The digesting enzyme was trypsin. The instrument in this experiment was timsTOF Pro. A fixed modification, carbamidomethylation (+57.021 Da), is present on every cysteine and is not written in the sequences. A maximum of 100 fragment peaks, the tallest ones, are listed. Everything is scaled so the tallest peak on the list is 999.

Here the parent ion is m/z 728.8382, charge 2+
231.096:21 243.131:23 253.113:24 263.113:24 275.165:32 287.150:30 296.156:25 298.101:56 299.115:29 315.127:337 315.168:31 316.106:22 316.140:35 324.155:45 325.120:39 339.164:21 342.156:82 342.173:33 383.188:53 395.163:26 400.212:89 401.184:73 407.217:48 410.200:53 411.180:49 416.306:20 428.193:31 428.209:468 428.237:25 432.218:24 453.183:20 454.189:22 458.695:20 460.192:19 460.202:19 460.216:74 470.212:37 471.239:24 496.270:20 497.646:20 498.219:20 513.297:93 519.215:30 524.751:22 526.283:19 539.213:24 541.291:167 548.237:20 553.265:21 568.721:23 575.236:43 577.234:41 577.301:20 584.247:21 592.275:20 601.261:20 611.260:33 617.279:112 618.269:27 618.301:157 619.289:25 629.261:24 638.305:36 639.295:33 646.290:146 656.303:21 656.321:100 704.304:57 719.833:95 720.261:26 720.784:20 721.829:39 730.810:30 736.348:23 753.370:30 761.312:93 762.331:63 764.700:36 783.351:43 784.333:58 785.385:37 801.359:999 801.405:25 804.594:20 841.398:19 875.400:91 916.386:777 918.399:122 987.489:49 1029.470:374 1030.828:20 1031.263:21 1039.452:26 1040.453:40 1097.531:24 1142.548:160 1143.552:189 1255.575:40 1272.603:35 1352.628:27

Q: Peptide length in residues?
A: 12 residues.

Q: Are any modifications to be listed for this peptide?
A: None.

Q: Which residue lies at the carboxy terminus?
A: H (histidine).

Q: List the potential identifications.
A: NAELIDPSFQWH - firm

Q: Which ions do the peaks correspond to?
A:
  342.156 y2
  470.212 y3
  617.279 y4
  704.304 y5
  801.359 y6
  401.184 y6++
  916.386 y7
  458.695 y7++
  1029.470 y8
  1142.548 y9
  315.127 b3
  428.209 b4
  541.291 b5
  656.321 b6
  753.370 b7
  453.183 y3-NH3
  783.351 y6-H2O
  784.333 y6-NH3
  298.101 b3-NH3
  410.200 b4-H2O
  411.180 b4-NH3
  638.305 b6-H2O
  639.295 b6-NH3
  736.348 b7-NH3
  1097.531 b10-H2O
  400.212 a4
  513.297 a5
  719.833 prec-H2O++
  243.131 int(EL)
  460.216 int(PSFQ)
  471.239 int(ELID)
  646.290 int(PSFQW)
  1143.552 y9 M+1